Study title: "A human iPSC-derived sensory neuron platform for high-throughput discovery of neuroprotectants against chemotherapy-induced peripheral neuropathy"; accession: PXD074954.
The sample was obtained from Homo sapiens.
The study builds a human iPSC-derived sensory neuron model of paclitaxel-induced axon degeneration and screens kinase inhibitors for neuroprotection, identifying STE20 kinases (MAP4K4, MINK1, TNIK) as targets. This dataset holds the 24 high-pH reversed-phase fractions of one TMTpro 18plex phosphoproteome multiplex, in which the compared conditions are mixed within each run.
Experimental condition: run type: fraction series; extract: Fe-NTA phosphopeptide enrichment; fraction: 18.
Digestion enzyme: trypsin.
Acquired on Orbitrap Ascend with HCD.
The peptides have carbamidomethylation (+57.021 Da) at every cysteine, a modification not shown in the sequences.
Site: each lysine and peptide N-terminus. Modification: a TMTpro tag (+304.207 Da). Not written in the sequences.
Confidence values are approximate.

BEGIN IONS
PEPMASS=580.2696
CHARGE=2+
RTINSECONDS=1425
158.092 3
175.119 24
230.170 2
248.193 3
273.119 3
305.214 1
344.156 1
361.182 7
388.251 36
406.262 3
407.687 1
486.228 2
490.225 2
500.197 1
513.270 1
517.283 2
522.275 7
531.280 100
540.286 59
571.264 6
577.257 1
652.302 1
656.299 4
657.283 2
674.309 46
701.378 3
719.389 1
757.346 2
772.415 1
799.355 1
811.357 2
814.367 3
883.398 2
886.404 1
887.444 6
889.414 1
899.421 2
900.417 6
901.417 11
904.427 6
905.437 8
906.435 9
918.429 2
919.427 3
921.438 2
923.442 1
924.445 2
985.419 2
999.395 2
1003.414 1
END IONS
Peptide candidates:
#1 T(ph)PSEADR [firm]
Modified residues: phosphorylation on T1
Calculated monoisotopic mass: 1158.5243 Da
Cleavages seen: 5 of 6
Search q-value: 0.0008
From protein: Protein numb homolog (NUMB, P49757)
Residues: 436-442
Measured neutral mass: 1158.525 Da
Interpreted peaks: 175.119 [y1], 361.182 [y3], 490.225 [y4], 577.257 [y5], 674.309 [y6], 486.228 [b1], 799.355 [b4], 985.419 [b6], 158.092 [y1-NH3], 273.119 [y2-NH3], 344.156 [y3-NH3], 656.299 [y6-H2O], 657.283 [y6-NH3], 652.302 [b3-H2O], 701.378 [b4-H3PO4], 772.415 [b5-H3PO4], 887.444 [b6-H3PO4], 531.280 [prec-H3PO4++], 571.264 [prec-H2O++], 500.197 [internal PSEAD], 305.214 [whole tag]